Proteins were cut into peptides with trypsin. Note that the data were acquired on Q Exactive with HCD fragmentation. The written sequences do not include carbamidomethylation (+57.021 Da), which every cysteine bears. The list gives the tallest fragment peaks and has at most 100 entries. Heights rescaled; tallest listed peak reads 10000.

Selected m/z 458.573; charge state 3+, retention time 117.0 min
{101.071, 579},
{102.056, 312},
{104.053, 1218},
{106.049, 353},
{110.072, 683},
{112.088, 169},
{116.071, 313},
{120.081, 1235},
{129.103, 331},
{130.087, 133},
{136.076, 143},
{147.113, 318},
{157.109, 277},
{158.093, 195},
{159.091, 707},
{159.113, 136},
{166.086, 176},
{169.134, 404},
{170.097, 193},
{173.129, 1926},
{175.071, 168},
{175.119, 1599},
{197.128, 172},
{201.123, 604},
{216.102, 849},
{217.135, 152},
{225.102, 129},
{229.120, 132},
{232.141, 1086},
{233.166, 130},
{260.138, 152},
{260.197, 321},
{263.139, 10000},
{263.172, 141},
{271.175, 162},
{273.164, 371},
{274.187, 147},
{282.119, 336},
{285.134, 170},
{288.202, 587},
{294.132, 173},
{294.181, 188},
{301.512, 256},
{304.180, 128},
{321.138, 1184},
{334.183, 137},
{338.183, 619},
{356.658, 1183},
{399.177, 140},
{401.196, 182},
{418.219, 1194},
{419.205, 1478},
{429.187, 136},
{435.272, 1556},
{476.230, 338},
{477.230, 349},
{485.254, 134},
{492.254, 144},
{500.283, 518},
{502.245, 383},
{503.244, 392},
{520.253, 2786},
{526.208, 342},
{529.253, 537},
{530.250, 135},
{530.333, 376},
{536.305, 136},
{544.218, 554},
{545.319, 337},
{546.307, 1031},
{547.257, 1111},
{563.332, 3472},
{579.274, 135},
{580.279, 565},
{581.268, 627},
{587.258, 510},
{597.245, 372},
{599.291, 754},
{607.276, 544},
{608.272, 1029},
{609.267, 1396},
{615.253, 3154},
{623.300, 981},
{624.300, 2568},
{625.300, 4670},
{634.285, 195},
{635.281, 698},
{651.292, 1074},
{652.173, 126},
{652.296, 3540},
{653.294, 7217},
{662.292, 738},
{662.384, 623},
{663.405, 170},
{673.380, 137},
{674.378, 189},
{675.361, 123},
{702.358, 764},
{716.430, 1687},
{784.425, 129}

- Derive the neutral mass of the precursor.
  Applying (m/z − 1.00728) × 3 yields 1372.697 Da.

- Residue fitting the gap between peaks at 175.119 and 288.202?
  The spacing comes out at 113.083. That corresponds to leucine or isoleucine (L/I), residue mass 113.084.

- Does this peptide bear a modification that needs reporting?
  Modifications to report: none.

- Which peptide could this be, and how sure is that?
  {"SGHFDAPVQFLR": "good", "GGHFDTPVQFLR": "speculative"}

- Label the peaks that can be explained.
  101.071 imm Q, 110.072 imm H, 112.088 imm R-NH3, 120.081 imm F, 157.109 y1-H2O, 158.093 y1-NH3, 175.119 y1, 271.175 y2-NH3, 282.119 b3, 288.202 y2, 356.658 b7^2, 401.196 a4, 429.187 b4, 435.272 y3, 526.208 b5-H2O, 544.218 b5, 545.319 y4-H2O, 546.307 y4-NH3, 563.332 y4, 587.258 a6, 597.245 b6-H2O, 615.253 b6

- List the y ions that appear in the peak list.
  y1, y2, y3 and y4.

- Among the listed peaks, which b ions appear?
  b3, b4, b5, b6 and b7.

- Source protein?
  Hdc homolog, cell cycle regulator (HECA, A0A8V0XR14, Gallus gallus), residues 271 to 282.